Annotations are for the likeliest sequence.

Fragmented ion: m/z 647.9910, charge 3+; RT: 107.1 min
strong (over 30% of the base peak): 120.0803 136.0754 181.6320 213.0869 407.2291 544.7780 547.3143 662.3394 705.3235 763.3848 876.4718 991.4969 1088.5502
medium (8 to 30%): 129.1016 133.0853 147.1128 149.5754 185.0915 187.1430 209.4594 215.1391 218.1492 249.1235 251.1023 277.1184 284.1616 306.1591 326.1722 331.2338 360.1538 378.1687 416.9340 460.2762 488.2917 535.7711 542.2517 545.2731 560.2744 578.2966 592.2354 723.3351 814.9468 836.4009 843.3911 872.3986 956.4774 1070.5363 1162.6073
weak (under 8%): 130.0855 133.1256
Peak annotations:
1088.5502: y10
763.3848: y7
544.7780: y10++
213.0869: PD internal
991.4969: y9
876.4718: y8
662.3394: y6
120.0803: immonium F
136.0754: immonium Y
547.3143: y5
277.1184: b2
535.7711: y10-H2O++
218.1492: y2
326.1722: LPD internal
249.1235: a2
378.1687: b3
185.0915: PD-CO internal
187.1430: TL-CO internal
723.3351: b6-H2O
1070.5363: y10-H2O
360.1538: b3-H2O
460.2762: y4
331.2338: y3
215.1391: TL internal
147.1128: y1
251.1023: SY internal
129.1016: y1-H2O
560.2744: b5-H2O
130.0855: y1-NH3
Best match: FETLSYLPDLTDSELAK
Certainty: 99%
Also possible: -
Molecular formula: C88H136N18O31 | Monoisotopic mass: 1940.9619 Da | Error: -5.5 ppm | Matched intensity: 70% | Cleavages seen: 12 of 16

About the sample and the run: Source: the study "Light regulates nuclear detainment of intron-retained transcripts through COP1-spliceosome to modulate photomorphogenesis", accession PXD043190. The sample was taken from Arabidopsis thaliana. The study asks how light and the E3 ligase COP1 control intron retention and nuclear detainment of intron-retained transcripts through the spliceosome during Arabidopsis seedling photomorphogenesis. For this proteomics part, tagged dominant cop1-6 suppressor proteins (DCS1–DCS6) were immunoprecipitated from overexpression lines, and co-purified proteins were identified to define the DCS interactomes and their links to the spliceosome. Conditions of this sample: genotype: DCS2 overexpression (YFP tag); treatment: immunoprecipitation bait DCS2 (YFP tag). The proteins were cleaved with trypsin. Instrument: Orbitrap Fusion; fragmentation: HCD.